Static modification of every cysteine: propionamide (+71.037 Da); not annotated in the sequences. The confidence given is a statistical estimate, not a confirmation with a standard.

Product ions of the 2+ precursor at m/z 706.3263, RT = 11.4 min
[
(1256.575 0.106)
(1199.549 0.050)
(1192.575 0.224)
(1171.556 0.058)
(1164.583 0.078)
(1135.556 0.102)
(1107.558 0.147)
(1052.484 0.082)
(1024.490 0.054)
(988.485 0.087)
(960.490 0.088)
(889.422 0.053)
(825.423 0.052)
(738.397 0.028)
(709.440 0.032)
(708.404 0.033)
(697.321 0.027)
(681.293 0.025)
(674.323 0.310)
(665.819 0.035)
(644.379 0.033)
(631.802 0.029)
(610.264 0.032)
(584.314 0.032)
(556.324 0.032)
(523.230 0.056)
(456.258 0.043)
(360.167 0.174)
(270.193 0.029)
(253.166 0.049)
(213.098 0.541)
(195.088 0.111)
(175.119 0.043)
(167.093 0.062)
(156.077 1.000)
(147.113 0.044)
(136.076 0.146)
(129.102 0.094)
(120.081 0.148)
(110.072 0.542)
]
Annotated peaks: 156.077 -> y1; 213.098 -> y2; 360.167 -> y3; 523.230 -> y4; 610.264 -> y5; 681.293 -> y6; 270.193 -> b2; 456.258 -> b4; 584.314 -> b5; 889.422 -> b8; 1052.484 -> b9; 1199.549 -> b10; 1256.575 -> b11; 195.088 -> y2-H2O; 253.166 -> b2-NH3; 825.423 -> b8-CH4SO; 988.485 -> b9-CH4SO; 1135.556 -> b10-CH4SO; 1192.575 -> b11-CH4SO; 556.324 -> a5; 1024.490 -> a9; 1171.556 -> a10; 674.323 -> p-CH4SO^2; 697.321 -> p-H2O^2; 110.072 -> immonium H; 120.081 -> immonium F; 136.076 -> immonium Y
Match: LRGEQM(ox)ASYFGH
Confidence in the match: 0.99
Monoisotopic mass: 1410.6350 Da
Mass error: +2.1 ppm
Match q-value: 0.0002
Protein: Integrin alpha-IIb (ITGA2B, P08514)
Protein positions: 311-322

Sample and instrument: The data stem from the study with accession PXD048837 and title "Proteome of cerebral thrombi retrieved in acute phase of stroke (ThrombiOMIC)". The sample comes from Homo sapiens. Sample details: material: cerebral thrombus; clinical group: acute ischemic stroke with large vessel occlusion; treatment: mechanical thrombectomy; extract: gel portion 130-40 kDa, in-gel tryptic digest. enzyme=trypsin. Recorded with HCD fragmentation (instrument: Q Exactive).